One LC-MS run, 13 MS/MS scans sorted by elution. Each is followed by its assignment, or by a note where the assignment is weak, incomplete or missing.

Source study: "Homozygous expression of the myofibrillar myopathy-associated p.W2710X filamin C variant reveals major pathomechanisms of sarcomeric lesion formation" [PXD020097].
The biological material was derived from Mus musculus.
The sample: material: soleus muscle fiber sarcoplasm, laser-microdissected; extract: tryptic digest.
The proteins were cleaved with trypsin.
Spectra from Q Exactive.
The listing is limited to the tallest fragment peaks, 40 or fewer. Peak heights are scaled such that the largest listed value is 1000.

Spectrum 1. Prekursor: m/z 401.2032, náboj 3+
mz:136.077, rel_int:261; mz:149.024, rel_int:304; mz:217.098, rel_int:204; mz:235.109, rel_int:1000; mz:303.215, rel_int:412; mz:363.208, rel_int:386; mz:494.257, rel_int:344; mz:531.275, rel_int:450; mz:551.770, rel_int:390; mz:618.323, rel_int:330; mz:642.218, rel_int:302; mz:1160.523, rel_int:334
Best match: VDFDDIH[Carbamidomethyl]RK
How sure: 0.65
Also possible: VDFDD[Carbamidomethyl]IHRK (0.10); other (0.25)
The site of the modification is ambiguous.
Marked peaks, assuming the first:
ion	m/z
y2	303.215
y5++	363.208
y7++	494.257
y8++	551.770

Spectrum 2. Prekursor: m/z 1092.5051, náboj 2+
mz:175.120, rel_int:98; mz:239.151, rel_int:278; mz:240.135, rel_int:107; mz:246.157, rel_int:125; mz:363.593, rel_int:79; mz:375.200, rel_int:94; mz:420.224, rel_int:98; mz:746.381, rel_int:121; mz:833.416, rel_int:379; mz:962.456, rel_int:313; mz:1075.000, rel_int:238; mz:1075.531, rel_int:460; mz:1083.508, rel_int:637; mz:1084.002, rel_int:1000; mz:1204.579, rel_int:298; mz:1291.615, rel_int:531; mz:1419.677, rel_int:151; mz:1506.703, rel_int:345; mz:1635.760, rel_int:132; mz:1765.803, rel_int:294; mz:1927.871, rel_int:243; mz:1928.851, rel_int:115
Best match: QKYEESQSELESSQK[Formyl]EAR
How sure: 0.90
Marked peaks:
ion	m/z
y1	175.120
b2-H2O	239.151
b2-NH3	240.135
y2	246.157
y3	375.200
b3	420.224
y6	746.381
y7	833.416
y8	962.456
y9	1075.531
p-H2O++	1083.508
p-NH3++	1084.002
y10	1204.579
y11	1291.615
y12	1419.677
y13	1506.703
y14	1635.760
y16	1927.871

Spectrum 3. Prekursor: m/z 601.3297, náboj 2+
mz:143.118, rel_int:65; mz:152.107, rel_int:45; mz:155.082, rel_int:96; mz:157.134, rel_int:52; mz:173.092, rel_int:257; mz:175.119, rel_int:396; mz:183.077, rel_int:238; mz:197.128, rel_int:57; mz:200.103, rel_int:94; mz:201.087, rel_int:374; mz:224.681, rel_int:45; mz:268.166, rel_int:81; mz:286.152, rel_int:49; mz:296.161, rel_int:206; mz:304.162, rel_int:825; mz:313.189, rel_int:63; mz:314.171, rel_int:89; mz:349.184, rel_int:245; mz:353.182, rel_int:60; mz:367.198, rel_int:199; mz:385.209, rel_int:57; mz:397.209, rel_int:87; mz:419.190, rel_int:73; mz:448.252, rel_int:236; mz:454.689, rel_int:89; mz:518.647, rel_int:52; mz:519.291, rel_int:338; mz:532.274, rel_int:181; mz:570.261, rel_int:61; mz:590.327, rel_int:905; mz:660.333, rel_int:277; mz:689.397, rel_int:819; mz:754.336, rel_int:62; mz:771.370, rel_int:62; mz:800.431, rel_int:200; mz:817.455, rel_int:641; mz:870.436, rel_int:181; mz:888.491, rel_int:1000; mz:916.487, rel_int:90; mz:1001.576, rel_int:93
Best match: EALARLE[Carbamidomethyl]QSK
How sure: 0.20
Also possible: EALALRE[Carbamidomethyl]QSK (0.10); other (0.70)
Two adjacent residues could be the other way round.
Marked peaks, assuming the first:
ion	m/z
a2	173.092
b2-H2O	183.077
b2	201.087
b3-H2O	296.161
b3	314.171
b4-H2O	367.198
b4	385.209
y6-NH3	800.431
y6	817.455
y7	888.491
y8	1001.576

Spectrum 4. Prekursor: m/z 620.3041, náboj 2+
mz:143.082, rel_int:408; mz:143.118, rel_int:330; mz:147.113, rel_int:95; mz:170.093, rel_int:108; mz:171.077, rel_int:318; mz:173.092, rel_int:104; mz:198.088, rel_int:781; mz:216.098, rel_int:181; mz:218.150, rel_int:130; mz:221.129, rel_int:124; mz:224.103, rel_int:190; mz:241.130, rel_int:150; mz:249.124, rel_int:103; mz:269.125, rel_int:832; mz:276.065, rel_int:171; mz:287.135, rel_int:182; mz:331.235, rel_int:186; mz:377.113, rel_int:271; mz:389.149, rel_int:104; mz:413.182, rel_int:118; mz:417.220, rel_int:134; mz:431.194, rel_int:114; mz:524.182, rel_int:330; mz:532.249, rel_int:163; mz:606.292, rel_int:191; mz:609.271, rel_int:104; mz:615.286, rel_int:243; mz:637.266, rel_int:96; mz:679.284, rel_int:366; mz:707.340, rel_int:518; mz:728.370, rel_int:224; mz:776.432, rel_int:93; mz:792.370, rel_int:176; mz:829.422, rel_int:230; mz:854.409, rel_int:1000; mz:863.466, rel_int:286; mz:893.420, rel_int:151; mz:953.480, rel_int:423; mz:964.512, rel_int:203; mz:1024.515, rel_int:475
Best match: [Carbamidomethyl]-GTAVFTC[Carbamidomethyl]DIAK
How sure: 0.65
Also possible: other (0.35)
Marked peaks:
ion	m/z
y1	147.113
int(TA)	173.092
b2-H2O	198.088
b2	216.098
y2	218.150
int(FT-CO)	221.129
int(FT)	249.124
b3-H2O	269.125
int(C[Carbamidomethyl]D)	276.065
b3	287.135
y3	331.235
int(TC[Carbamidomethyl]D)	377.113
int(C[Carbamidomethyl]DI)	389.149
int(FTC[Carbamidomethyl]D)	524.182
y5	606.292
y6	707.340
y7	854.409
y8	953.480
y9	1024.515

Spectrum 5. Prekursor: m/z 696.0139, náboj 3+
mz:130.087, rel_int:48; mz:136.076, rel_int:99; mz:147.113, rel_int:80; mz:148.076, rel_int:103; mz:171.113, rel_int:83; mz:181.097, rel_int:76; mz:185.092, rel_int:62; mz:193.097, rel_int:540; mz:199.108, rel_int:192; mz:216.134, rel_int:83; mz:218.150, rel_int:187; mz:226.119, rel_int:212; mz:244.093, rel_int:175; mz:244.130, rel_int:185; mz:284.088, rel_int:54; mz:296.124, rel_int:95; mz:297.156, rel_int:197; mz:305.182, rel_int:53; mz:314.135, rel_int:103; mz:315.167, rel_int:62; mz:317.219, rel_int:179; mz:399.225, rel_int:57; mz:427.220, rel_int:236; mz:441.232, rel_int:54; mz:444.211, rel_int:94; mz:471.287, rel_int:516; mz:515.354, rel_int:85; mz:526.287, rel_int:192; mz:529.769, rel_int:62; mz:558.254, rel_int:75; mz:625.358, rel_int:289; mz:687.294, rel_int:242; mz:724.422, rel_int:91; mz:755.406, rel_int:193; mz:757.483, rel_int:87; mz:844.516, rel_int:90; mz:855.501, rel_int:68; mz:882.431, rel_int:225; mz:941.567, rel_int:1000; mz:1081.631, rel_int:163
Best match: [Carbamidomethyl]-VSAENENGEGTPSEIVVVAK
How sure: 0.75
Also possible: other (0.25)
Marked peaks:
ion	m/z
y1-NH3	130.087
y1	147.113
int(VA)	171.113
int(TP-H2O)	181.097
int(PS)	185.092
int(TP)	199.108
a2	216.134
y2	218.150
b2-H2O	226.119
int(EN)	244.093
b2	244.130
int(PSE-H2O)	296.124
b3-H2O	297.156
int(PSE)	314.135
b3	315.167
y3	317.219
int(PSEI)	427.220
b4	444.211
y9++	471.287
y5	515.354
int(PSEIV)	526.287
b5	558.254
int(PSEIVV)	625.358
b6	687.294
y7	757.483
y8	844.516
y9	941.567
y11-H2O	1081.631

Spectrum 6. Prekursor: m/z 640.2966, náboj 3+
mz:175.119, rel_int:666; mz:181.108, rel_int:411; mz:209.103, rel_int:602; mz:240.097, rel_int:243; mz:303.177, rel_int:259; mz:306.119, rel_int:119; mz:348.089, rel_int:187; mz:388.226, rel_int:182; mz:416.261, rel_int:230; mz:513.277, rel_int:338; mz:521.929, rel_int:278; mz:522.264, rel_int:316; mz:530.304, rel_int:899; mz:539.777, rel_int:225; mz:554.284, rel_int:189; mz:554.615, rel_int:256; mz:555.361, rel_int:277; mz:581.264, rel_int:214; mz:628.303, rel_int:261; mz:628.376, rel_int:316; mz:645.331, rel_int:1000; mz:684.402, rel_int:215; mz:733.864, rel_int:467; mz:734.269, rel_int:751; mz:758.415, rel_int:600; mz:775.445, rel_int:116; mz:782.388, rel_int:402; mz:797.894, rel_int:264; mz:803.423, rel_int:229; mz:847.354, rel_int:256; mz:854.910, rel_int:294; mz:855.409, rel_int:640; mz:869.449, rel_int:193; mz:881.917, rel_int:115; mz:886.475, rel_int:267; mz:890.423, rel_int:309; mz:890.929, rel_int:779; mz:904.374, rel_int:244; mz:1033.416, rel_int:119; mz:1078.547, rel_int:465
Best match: HADSVAELGEQIDNLQR + an aluminium ion in place of three protons (+23.958 Da) (site open)
How sure: 0.90
Marked peaks:
ion	m/z
y1	175.119
a2	181.108
b2	209.103
y2	303.177
b3-H2O	306.119
y3	416.261
y4-NH3	513.277
y4	530.304
b6	581.264
y5-NH3	628.303
y5	645.331
b7	734.269
y6	758.415
b8	847.354
y7-NH3	869.449
y7	886.475
b9	904.374
b10	1033.416

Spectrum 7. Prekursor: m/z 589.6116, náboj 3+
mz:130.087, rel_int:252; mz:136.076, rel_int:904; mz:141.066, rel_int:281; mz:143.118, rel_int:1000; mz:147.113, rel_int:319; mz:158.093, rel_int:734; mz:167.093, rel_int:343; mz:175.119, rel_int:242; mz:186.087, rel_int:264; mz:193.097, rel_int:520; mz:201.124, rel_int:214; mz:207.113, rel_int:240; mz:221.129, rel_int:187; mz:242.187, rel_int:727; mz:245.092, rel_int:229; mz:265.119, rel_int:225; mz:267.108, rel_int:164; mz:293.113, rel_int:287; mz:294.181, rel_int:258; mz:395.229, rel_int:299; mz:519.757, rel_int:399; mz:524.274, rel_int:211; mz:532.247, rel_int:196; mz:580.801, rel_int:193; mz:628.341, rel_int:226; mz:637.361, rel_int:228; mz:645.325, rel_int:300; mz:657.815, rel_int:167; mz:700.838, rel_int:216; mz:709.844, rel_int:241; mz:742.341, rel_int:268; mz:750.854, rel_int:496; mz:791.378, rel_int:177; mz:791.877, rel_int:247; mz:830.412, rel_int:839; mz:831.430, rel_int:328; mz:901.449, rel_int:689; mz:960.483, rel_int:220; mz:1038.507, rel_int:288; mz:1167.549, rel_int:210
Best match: NAYEESLEH[Carbamidomethyl]LETFK
How sure: 0.75
Also possible: other (0.25)
Marked peaks:
ion	m/z
y1-NH3	130.087
immonium Y	136.076
y1	147.113
a2	158.093
b2	186.087
y2	294.181
y3	395.229
y4	524.274
y9++	580.801
y5	637.361
y10++	645.325
y11-H2O++	700.838
y11++	709.844
y12++	791.378
y12++ iso1	791.877
y6	831.430
y7	960.483

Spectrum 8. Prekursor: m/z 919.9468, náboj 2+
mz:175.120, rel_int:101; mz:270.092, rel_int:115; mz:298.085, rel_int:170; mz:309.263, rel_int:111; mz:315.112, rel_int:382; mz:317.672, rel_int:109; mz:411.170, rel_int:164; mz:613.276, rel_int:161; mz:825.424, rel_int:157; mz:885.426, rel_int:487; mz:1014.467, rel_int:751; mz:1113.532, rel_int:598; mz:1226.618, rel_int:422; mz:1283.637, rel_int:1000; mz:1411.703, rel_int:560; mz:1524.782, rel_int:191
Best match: no peptide assigned

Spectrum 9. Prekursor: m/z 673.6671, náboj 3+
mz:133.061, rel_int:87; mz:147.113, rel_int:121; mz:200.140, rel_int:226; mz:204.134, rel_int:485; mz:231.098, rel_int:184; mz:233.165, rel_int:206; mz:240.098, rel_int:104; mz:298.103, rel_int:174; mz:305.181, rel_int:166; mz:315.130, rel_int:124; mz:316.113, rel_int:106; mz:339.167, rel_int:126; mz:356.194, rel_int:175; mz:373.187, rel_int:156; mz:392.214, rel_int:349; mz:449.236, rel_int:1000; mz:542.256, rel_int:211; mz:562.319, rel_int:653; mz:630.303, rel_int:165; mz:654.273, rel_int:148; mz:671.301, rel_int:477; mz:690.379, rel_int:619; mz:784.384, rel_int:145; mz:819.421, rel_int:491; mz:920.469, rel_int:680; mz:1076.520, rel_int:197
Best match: NLQE[Carbamidomethyl]EISDLTEQLGSTGK
How sure: 0.60
Also possible: [Carbamidomethyl]-NLQEEISDLTEQLGSTGK (0.10); NLQEE[Carbamidomethyl]ISDLTEQLGSTGK (0.05); other (0.25)
The site of the modification is ambiguous.
Marked peaks, assuming the first:
ion	m/z
y1	147.113
a2	200.140
y2	204.134
int(TE)	231.098
int(E[Carbamidomethyl]E-H2O)	298.103
y3	305.181
int(QE[Carbamidomethyl])	315.130
int(E[Carbamidomethyl]E)	316.113
b3-NH3	339.167
b3	356.194
y4	392.214
y5	449.236
b4	542.256
y6	562.319
b5-NH3	654.273
b5	671.301
y7	690.379
b6	784.384
y8	819.421
y9	920.469

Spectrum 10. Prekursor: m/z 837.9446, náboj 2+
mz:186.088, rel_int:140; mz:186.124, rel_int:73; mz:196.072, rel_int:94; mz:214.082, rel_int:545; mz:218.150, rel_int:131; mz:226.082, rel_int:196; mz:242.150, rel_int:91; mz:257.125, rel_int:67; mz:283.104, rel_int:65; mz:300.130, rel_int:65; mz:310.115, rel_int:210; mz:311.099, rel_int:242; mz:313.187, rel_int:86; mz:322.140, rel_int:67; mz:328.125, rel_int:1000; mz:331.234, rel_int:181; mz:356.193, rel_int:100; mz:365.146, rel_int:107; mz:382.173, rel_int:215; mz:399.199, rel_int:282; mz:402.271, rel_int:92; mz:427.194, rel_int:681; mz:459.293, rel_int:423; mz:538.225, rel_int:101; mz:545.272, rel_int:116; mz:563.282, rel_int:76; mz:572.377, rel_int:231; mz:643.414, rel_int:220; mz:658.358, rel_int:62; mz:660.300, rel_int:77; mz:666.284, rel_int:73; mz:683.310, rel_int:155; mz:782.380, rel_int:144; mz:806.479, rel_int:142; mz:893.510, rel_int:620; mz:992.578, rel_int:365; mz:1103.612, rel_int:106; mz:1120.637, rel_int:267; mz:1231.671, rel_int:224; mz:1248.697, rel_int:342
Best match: [Formyl]-GQNVQQVSYAIGALAK
How sure: 0.60
Also possible: other (0.40)
Marked peaks:
ion	m/z
a2	186.088
b2-H2O	196.072
b2	214.082
y2	218.150
int(AIG)	242.150
int(QQ)	257.125
a3	300.130
b3-H2O	310.115
b3-NH3	311.099
int(AIGA)	313.187
int(SYA)	322.140
b3	328.125
y3	331.234
int(VQQ)	356.193
a4	399.199
y4	402.271
b4	427.194
y5	459.293
b5-NH3	538.225
y6	572.377
y7	643.414
b6-NH3	666.284
b6	683.310
b7	782.380
y8	806.479
y9	893.510
y10	992.578
y11-NH3	1103.612
y11	1120.637
y12-NH3	1231.671
y12	1248.697

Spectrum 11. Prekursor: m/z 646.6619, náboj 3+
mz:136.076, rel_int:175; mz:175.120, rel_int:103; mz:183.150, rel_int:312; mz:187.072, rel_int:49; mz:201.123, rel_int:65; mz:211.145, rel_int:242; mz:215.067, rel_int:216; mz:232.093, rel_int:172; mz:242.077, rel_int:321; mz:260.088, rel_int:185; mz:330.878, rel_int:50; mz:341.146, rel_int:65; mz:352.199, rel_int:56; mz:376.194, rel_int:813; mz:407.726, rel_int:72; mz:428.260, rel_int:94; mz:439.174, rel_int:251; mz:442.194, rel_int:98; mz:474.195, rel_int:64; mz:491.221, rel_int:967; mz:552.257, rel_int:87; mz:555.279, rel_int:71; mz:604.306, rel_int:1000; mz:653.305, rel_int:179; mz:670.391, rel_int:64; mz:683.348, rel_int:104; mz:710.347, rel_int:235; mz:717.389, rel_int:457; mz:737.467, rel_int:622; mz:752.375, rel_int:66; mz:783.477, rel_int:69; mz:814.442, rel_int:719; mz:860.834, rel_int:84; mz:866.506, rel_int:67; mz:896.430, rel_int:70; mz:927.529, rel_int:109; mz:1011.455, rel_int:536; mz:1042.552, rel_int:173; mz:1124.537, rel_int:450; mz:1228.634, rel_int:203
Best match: [Carbamidomethyl]-DSVTLHWDLPLIDGGSR
How sure: 0.60
Also possible: D[Carbamidomethyl]SVTLHWDLPLIDGGSR (0.10); other (0.30)
The site of the modification is ambiguous.
Marked peaks, assuming the first:
ion	m/z
y1	175.120
int(LP-CO)	183.150
int(VT)	201.123
int(LP)	211.145
a2	232.093
b2-H2O	242.077
b2	260.088
b3-H2O	341.146
int(TLH)	352.199
y4	376.194
y8++	407.726
int(HWD)	439.174
b4-H2O	442.194
y5-NH3	474.195
y5	491.221
int(LHWD)	552.257
b5-H2O	555.279
y6	604.306
y12++	683.348
b6	710.347
y7	717.389
y8	814.442
b7	896.430
y9	927.529
b8	1011.455
y10	1042.552
b9	1124.537
y11	1228.634

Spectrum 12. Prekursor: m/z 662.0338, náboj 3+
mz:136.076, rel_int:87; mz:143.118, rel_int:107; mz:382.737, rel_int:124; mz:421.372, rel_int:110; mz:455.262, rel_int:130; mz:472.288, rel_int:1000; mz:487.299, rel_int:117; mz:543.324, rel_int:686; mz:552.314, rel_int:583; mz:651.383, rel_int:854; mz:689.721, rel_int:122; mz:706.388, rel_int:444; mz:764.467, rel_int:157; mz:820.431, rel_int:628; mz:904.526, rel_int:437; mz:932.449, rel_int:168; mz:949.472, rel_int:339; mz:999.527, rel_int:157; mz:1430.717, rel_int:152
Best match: [Carbamidomethyl]-LPNGLVIASLENYAPLSR
How sure: 0.35
Also possible: other (0.65)
Marked peaks:
ion	m/z
immonium Y	136.076
a1	143.118
y4-NH3	455.262
y4	472.288
y5	543.324
b5	552.314
b6	651.383
y6	706.388
b7	764.467
y7	820.431
b9-H2O	904.526
y8-NH3	932.449
y8	949.472

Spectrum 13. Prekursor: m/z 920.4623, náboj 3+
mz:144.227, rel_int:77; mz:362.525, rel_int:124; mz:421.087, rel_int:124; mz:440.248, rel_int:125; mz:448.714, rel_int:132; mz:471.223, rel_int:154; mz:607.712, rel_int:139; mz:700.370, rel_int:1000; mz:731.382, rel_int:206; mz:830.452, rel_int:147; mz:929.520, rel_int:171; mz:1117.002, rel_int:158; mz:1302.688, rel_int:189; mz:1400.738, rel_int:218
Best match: GSDVILQC[Carbamidomethyl]EISGTPPFEVVWVK[Formyl]DR
How sure: 0.40
Also possible: other (0.60)
Marked peaks:
ion	m/z
int(PPFE)	471.223
y11++	700.370
y5	731.382
y6	830.452
y7	929.520
y10	1302.688